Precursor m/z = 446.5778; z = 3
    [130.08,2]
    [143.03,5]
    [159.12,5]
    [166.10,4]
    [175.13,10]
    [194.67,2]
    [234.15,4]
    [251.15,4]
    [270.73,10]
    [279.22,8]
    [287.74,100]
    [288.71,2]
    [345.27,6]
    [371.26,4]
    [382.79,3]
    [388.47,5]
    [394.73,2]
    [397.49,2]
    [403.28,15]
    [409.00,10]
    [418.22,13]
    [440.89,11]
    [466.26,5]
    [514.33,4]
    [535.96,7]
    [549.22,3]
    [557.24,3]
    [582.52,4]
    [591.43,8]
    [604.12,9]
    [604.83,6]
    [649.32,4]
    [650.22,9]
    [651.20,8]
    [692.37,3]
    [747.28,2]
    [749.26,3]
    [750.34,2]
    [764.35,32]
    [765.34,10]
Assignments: y1 +R at 175.13, y2++ +R at 166.10, y4++ +WG at 287.74, y5++ +D at 345.27, y7++ +LE at 466.26, y9+++ +HR at 409.00, b2 +IH at 251.15, b5 +RLE at 649.32, b6 +D at 764.35, b9++ +WGR at 582.52, y3-NH3 at 371.26, y4-NH3 at 557.24, y9-H2O++ or y9-NH3++ at 604.12, parent-H2O+++ at 440.89, imm(W) at 159.12, b6 isotope at 765.34
Proposed peptides:
1) IHRLEDWGRR (confidence 0.99)
Modifications: none
Molecular formula: C58H92N22O15
Mass error: +0.2 ppm
Share of listed intensity explained: 64%
Bond coverage: 7 of 9
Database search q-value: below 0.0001

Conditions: Proteins were subjected to digestion with trypsin. The fragmentation method was HCD, and the measurements were made on Orbitrap Fusion. MS2 resolution: low (0.5 m/z tolerance).